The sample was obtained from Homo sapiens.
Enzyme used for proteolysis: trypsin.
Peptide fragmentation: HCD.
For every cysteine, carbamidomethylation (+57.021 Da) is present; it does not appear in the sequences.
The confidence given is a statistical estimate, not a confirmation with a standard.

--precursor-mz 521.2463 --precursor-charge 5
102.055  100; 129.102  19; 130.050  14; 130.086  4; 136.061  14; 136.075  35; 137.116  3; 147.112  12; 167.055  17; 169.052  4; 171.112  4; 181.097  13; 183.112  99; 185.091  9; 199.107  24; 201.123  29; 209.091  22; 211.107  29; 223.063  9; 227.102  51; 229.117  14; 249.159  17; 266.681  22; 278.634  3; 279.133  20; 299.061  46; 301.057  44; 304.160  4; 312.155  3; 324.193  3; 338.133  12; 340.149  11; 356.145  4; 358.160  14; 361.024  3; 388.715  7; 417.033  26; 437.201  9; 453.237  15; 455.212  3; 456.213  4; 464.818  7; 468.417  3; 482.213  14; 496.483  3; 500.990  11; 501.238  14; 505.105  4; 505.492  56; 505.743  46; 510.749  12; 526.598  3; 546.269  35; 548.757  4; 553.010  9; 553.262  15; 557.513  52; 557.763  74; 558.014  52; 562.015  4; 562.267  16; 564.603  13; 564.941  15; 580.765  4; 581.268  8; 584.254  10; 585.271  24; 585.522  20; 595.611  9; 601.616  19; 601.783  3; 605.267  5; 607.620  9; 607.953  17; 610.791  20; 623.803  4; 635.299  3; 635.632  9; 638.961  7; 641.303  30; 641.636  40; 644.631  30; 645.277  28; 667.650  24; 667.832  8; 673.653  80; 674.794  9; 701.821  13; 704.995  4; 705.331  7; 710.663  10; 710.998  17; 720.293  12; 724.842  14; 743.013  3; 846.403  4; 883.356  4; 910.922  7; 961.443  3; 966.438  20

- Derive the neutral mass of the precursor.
  The neutral mass is 2601.195 Da, from (m/z − 1.00728) × 5.

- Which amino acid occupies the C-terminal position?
  K (lysine).

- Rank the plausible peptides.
  - EVEPEPTEDKDLEADEEDTRKK: high

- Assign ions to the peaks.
  147.112 = y1 +K | 266.681 = y4++ +TRK | 324.193 = y5++ +D | 388.715 = y6++ +E | 453.237 = y7++ +E | 510.749 = y8++ +D | 546.269 = y9++ +A | 610.791 = y10++ +E | 724.842 = y12++ +DL | 846.403 = y14++ +DK | 564.603 = y14+++ | 910.922 = y15++ +E | 607.620 = y15+++ | 961.443 = y16++ +T | 641.303 = y16+++ | 673.653 = y17+++ +P | 229.117 = b2 +EV | 358.160 = b3 +E | 455.212 = b4 +P | 584.254 = b5 +E | 129.102 = y1-H2O | 130.086 = y1-NH3 | 601.783 = y10-H2O++ | 211.107 = b2-H2O | 340.149 = b3-H2O | 437.201 = b4-H2O | 102.055 = a1 | 201.123 = a2 | 338.133 = EPE-H2O internal | 356.145 = EPE internal | 564.941 = y14+++ iso1 | 607.953 = y15+++ iso1 | 641.636 = y16+++ iso1